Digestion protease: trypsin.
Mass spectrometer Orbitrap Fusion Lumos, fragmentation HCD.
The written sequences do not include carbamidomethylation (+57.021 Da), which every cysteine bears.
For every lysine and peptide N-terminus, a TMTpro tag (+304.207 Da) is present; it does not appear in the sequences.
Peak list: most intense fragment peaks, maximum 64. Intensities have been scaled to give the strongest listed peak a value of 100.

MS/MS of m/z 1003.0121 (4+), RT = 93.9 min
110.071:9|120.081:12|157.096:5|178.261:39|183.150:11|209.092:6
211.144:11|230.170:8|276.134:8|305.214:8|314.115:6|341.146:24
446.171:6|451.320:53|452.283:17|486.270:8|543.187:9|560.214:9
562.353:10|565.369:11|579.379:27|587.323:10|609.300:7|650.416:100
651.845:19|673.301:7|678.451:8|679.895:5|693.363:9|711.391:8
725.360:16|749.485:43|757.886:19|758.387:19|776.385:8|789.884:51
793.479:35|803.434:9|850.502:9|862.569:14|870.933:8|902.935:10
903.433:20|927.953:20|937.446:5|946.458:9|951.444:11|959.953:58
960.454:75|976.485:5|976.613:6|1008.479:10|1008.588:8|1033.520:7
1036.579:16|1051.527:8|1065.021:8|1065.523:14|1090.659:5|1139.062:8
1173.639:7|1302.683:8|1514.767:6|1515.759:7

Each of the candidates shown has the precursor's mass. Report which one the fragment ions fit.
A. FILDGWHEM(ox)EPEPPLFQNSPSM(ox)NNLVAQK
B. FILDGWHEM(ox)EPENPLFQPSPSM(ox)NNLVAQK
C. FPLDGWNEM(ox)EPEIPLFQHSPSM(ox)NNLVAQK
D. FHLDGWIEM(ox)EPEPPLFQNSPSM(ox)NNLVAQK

FILDGWHEM(ox)EPENPLFQPSPSM(ox)NNLVAQK, candidate B.

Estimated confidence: 0.99
Annotation:
- 110.071: imm H
- 120.081: imm F
- 183.150: internal-PL-CO
- 211.144: internal-PL
- 276.134: internal-FQ
- 305.214: intact tag
- 341.146: internal-PEN
- 446.171: internal-PSM(ox)N
- 451.320: y1
- 452.283: b1
- 486.270: internal-PLFQ
- 543.187: internal-HEM(ox)E
- 560.214: internal-PSM(ox)NN
- 562.353: y2-NH3
- 565.369: b2
- 579.379: y2
- 587.323: b7²⁺
- 650.416: y3
- 651.845: b8²⁺
- 673.301: internal-PSM(ox)NNL
- 678.451: b3
- 711.391: y10²⁺
- 725.360: b9²⁺
- 749.485: y4
- 789.884: b10²⁺
- 793.479: b4
- 803.434: y12²⁺
- 850.502: b5
- 862.569: y5
- 902.935: b12²⁺
- 903.433: b12²⁺ 13C
- 951.444: b13-NH3²⁺
- 959.953: b13²⁺
- 960.454: b13²⁺ 13C
- 976.613: y6
- 1008.479: b14²⁺
- 1008.588: a6
- 1036.579: b6
- 1065.021: b15²⁺
- 1065.523: b15²⁺ 13C
- 1090.659: y7
- 1173.639: b7
- 1302.683: b8
- 1514.767: b10-CH4SO
- 1515.759: b10-CH4SO 13C